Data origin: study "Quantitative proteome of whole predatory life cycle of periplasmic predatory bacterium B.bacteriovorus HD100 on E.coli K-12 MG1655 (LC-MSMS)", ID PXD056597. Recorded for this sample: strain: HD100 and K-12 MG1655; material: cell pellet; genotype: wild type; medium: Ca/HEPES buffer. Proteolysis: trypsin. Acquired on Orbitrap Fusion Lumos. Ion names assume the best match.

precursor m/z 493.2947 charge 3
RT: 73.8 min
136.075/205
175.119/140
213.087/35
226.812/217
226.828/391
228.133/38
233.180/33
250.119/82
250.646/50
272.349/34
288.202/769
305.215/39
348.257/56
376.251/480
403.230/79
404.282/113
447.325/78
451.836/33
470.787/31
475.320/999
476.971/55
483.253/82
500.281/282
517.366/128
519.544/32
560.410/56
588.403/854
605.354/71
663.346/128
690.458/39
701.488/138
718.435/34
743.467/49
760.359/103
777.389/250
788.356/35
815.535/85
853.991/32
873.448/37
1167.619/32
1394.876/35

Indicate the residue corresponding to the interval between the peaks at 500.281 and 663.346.
Gap: 163.065 | Match: tyrosine (Y) | Residue mass: 163.063

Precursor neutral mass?
From (m/z − 1.00728) × 3 we get 1476.862 Da.

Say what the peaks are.
175.119: y1 +R
288.202: y2 +L
403.230: y3 +D
500.281: y4 +P
250.646: y4(2+)
663.346: y5 +Y
777.389: y6 +N
376.251: b1 +(tmtpro)-A
475.320: b2 +V
588.403: b3 +L
701.488: b4 +I
815.535: b5 +N
483.253: y4-NH3
760.359: y6-NH3
873.448: y7-NH3
348.257: a1
447.325: a2
560.410: a3
213.087: internal-PD
228.133: internal-IN
136.075: immonium Y
305.215: tag ion

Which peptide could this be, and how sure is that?
(tmtpro)-AVLINYPDLR
Certainty: firm, 99%
Runners-up: none

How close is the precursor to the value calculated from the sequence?
Against the calculated m/z of 493.2948, the error is -0.2 ppm.

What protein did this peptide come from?
imidazole glycerol-phosphate synthase (hisF, Q6MME3), residues 238 to 247.

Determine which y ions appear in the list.
y1, y2, y3, y4, y5 and y6.

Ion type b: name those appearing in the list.
b1, b2, b3, b4 and b5.